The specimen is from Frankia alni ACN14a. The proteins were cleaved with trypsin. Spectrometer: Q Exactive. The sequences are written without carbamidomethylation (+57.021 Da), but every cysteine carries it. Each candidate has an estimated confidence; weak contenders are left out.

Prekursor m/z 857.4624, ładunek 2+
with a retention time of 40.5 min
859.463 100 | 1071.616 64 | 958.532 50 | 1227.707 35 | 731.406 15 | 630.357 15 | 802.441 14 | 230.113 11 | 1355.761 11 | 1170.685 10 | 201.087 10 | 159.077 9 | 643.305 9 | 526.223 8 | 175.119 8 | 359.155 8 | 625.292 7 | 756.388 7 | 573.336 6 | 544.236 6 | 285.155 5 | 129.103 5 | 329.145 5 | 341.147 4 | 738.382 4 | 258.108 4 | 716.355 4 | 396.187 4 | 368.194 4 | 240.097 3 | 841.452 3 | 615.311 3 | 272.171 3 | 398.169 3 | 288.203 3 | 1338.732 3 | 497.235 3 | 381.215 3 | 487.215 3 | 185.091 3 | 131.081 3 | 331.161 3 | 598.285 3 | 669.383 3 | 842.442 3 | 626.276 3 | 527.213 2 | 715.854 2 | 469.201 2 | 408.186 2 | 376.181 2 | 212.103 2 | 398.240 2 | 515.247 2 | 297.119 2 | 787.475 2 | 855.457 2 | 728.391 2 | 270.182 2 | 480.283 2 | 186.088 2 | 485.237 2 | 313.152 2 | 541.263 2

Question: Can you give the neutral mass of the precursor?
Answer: First m/z − 1.00728, then × 2: 1712.910 Da.

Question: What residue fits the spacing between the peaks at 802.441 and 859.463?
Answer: The step is 57.022; glycine (G) has residue mass 57.021 and matches it.

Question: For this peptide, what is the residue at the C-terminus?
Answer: Arginine, written R.

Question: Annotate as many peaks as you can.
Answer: {"a2": 131.081, "b2": 159.077, "y1": 175.119, "PS internal": 185.091, "QG internal": 186.088, "AE internal": 201.087, "b3-H2O": 212.103, "b3": 230.113, "EQ-H2O internal": 240.097, "EQ internal": 258.108, "GVL internal": 270.182, "QGV internal": 285.155, "y2": 288.203, "AEQ internal": 329.145, "a4": 331.161, "b4-H2O": 341.147, "b4": 359.155, "QGVL internal": 398.240, "b5-H2O": 469.201, "b5": 487.215, "b6-H2O": 526.223, "b6-NH3": 527.213, "b6": 544.236, "y5": 573.336, "a7": 615.311, "b7-H2O": 625.292, "b7-NH3": 626.276, "y6": 630.357, "b7": 643.305, "y14-H2O(2+)": 669.383, "a8": 728.391, "y7": 731.406, "b8-H2O": 738.382, "b8": 756.388, "y8": 802.441, "y9-H2O": 841.452, "y9-NH3": 842.442, "b9": 855.457, "y9": 859.463, "y10": 958.532, "y11": 1071.616, "y12": 1170.685, "y13": 1227.707, "y14-NH3": 1338.732, "y14": 1355.761}

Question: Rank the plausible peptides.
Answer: SAAEQGVLVGATGPSTLR
Conf.: 99%

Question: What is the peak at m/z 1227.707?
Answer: That's y13 at m/z 1227.707, in other words the last 13 residues (GVLVGATGPSTLR), charge 1+.